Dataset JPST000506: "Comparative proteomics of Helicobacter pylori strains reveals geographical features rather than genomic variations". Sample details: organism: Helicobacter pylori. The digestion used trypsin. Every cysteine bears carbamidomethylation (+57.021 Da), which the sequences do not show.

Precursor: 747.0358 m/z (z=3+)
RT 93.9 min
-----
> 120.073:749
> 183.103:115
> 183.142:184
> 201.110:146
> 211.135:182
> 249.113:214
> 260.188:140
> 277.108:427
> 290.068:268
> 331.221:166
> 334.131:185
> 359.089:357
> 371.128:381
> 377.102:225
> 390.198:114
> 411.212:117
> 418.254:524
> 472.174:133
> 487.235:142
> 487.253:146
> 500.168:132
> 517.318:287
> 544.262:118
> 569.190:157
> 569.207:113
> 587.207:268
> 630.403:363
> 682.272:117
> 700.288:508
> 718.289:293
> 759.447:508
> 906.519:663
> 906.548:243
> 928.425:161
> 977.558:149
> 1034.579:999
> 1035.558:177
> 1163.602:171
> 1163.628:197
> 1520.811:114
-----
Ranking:
1. EVCESLPLFEGAFELVSALK via the M+1 peak (80%)
2. EVCESLPLFEGAFDLISALK via the M+1 peak (5%)
More than one peptide fits the precursor and some of the fragments.
Measured neutral mass: 2238.086 Da (M+1 peak)
Peak assignments (best match): 1034.58 = y10, 906.52 = y8, 418.25 = y4, 700.29 = b6-H2O, 759.45 = y7, 371.13 = b3-H2O, 630.40 = y6, 718.29 = b6, 587.21 = b5-H2O, 1163.63 = y11, 928.43 = b8, 977.56 = y9, 487.25 = PLFE internal, 500.17 = b4-H2O, 390.20 = LFE internal, 1520.81 = y14